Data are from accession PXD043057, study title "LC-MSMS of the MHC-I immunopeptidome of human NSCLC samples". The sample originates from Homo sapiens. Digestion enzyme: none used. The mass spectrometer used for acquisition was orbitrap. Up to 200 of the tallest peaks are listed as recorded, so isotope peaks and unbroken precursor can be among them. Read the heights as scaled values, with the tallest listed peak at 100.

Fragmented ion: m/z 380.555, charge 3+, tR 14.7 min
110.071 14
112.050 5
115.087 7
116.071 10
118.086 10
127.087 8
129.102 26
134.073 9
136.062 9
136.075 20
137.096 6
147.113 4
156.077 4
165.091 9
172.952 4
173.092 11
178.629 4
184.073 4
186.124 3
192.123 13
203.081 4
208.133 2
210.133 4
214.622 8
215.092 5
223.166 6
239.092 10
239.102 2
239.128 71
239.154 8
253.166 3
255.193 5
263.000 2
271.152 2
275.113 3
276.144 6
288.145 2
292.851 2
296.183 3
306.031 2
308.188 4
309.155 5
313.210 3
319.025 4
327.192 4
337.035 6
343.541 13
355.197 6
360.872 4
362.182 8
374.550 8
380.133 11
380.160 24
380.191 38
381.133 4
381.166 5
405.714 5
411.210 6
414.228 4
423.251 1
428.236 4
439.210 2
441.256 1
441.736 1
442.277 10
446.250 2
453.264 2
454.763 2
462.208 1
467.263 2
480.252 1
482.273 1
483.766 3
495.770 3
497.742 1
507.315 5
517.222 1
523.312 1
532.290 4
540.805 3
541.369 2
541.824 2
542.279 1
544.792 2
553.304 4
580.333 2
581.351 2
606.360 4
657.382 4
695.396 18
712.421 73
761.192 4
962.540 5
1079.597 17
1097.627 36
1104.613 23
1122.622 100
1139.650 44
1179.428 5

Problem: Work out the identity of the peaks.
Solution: y1 116.071, y2 173.092, b3^2+ 214.622, b2-NH3 296.183, b2 313.210, precursor-H2O^3+ 374.550, y7-NH3^2+ 405.714, b3-NH3 411.210, y7^2+ 414.228, b3 428.236, y4 442.277, y8-NH3^2+ 483.766, b4 542.279, y5-NH3 581.351, y6-NH3 695.396, y6 712.421, precursor 1139.650

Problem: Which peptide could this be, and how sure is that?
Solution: RRDNRLRGP
Probability: 99%
Other contenders: n/a

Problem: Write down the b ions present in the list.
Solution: b2, b3 and b4.

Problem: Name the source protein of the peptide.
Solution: Ras GTPase-activating protein-binding protein 1 (G3BP1, Q13283), residues 423 to 431.